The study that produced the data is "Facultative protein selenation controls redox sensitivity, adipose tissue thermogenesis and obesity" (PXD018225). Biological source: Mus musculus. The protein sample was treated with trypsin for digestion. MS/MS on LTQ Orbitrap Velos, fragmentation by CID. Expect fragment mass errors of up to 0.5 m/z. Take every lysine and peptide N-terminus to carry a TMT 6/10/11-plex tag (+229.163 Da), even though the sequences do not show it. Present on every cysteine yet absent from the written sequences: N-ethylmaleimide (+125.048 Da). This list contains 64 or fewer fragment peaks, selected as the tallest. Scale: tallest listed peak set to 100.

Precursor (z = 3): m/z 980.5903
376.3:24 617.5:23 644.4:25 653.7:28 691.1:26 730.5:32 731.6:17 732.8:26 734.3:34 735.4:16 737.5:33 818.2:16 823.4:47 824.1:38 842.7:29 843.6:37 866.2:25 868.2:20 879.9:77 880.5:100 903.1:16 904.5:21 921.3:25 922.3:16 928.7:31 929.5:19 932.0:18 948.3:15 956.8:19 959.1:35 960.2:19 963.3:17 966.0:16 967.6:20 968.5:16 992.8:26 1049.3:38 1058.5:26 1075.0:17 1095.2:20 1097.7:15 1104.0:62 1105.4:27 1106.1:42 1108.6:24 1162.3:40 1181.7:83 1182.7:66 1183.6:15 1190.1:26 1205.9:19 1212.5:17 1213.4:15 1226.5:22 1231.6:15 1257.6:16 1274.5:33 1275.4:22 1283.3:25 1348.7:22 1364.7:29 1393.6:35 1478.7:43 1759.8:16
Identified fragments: [(376.3, "y1"), (617.5, "y3"), (653.7, "b7++"), (730.5, "y4"), (731.6, "y4 13C"), (734.3, "b4"), (735.4, "b4 13C"), (818.2, "y12++"), (823.4, "b10++"), (843.6, "y5"), (879.9, "b11++"), (928.7, "b12++"), (956.8, "y6"), (992.8, "b13++"), (1049.3, "b14++"), (1104.0, "y15++"), (1106.1, "b15++"), (1162.3, "b16++"), (1181.7, "y8"), (1182.7, "y8 13C"), (1226.5, "b17++"), (1274.5, "y18++")]
Top candidate: YPEDKITPENLPQILLQLK (prob. 99%)
Theoretical neutral mass: 2938.7352 Da
Precursor error: +4.7 ppm
Matched intensity: 44%
Cleavages seen: 12 of 18
Neutral mass: 2938.749 Da
Residues the ladder does not order: P2-D4, K5-T7, P8-N10